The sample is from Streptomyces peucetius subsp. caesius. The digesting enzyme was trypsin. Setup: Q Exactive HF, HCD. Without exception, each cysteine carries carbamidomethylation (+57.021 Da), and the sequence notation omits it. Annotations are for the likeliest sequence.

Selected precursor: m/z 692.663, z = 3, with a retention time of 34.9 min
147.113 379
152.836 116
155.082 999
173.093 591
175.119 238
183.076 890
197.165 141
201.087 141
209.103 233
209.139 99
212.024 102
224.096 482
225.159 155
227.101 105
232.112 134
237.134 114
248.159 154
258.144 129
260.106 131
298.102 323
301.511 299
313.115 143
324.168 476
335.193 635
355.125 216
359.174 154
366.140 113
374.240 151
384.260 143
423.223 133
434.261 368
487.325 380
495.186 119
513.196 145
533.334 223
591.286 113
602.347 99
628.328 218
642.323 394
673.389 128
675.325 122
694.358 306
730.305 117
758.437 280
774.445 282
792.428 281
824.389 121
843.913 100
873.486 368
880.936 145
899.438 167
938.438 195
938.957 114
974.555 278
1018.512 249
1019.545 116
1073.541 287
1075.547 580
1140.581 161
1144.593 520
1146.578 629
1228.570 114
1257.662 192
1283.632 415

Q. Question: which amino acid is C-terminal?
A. Lysine [K].

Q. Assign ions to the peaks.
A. {"y1": 147.113, "internal GP": 155.082, "a2": 173.093, "b2-18": 183.076, "b2": 201.087, "internal HA": 209.103, "internal VH-28": 209.139, "internal PE": 227.101, "internal VC-28": 232.112, "internal VH": 237.134, "y2": 248.159, "internal VC": 260.106, "b3-18": 298.102, "y3": 335.193, "b4-18": 355.125, "internal VCV": 359.174, "y4": 434.261, "b6-18": 513.196, "y5": 533.334, "y12^2": 642.323, "y7": 792.428, "y16-17^2": 843.913, "y17^2": 880.936, "y18^2": 938.438, "y9": 1018.512, "y10": 1075.547, "y11": 1146.578, "y12": 1283.632}

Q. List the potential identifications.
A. EADGGTYVHAGPEVCVVSTK
Estimated probability: 99%